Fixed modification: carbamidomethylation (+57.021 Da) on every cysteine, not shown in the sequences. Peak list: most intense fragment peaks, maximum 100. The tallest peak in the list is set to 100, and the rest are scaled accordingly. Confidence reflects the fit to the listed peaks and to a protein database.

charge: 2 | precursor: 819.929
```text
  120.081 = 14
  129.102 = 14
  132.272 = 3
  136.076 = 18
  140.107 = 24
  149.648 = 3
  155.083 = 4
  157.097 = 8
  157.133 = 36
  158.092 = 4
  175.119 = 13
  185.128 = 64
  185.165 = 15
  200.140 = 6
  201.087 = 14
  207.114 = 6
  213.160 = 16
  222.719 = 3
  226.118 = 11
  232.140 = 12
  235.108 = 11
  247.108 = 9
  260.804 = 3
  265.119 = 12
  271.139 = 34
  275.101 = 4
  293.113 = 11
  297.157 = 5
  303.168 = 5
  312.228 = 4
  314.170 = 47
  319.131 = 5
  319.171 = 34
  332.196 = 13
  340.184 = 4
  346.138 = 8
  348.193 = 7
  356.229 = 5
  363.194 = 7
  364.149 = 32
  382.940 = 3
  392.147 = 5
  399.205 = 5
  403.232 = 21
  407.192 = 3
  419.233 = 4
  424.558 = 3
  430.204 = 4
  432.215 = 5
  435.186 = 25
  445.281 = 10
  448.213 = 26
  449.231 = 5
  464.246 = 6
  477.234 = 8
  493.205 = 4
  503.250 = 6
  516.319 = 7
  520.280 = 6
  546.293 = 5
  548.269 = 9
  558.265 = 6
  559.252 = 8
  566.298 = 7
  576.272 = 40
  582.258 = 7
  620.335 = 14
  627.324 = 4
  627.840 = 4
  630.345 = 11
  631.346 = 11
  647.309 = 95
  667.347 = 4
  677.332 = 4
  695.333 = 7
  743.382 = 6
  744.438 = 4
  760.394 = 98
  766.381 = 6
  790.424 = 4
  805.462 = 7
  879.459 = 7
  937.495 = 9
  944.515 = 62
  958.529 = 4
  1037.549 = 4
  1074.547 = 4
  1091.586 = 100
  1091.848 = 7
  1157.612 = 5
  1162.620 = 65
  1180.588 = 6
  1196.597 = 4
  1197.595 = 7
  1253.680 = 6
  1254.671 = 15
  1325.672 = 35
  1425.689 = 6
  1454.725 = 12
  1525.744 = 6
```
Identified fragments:
mz,ion
175.119,y1 +R
232.140,y2 +G
319.171,y3 +S
448.213,y4 +E
576.272,y5 +Q
647.309,y6 +A
760.394,y7 +L
944.515,y8 +K(prop)
1091.586,y9 +F
546.293,y9^2
1162.620,y10 +A
1325.672,y11 +Y
1454.725,y12 +E
1525.744,y13 +A
185.128,b2 +IA
314.170,b3 +E
477.234,b4 +Y
548.269,b5 +A
695.333,b6 +F
879.459,b7 +K(prop)
158.092,y1-17
430.204,y4-18
558.265,y5-18
559.252,y5-17
464.246,y8-17^2
1074.547,y9-17
677.332,b6-18
157.133,a2
667.347,a6
201.087,internal-AE
207.114,internal-YA-28
235.108,internal-YA
265.119,internal-EY-28
275.101,internal-EY-18
293.113,internal-EY
332.196,internal-FK(prop)
346.138,internal-AEY-18
364.149,internal-AEY
403.232,internal-AFK(prop)
435.186,internal-AEYA
445.281,internal-FK(prop)L
516.319,internal-AFK(prop)L
566.298,internal-YAFK(prop)
120.081,immonium F
136.076,immonium Y
Leading candidate: IAEYAFK(prop)LAQESGR - probable
Modified residues: propionylation on K7 | Elemental formula: C74H115N19O23 | Explained intensity: 72% | Organism: Mus musculus | Observed mass: 1637.843 Da | Residues whose order the peaks leave open: none

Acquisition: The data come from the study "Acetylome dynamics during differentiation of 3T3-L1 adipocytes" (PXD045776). The material is from Mus musculus. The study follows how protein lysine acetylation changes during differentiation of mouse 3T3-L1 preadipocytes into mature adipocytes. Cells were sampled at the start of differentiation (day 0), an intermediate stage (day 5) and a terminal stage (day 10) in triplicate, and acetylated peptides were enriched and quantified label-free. Experimental condition: strain: 3T3-L1; material: differentiating adipocyte cells; extract: acetyl-lysine peptide immunoaffinity enrichment. enzyme=trypsin. The peptides were measured on Q Exactive HF.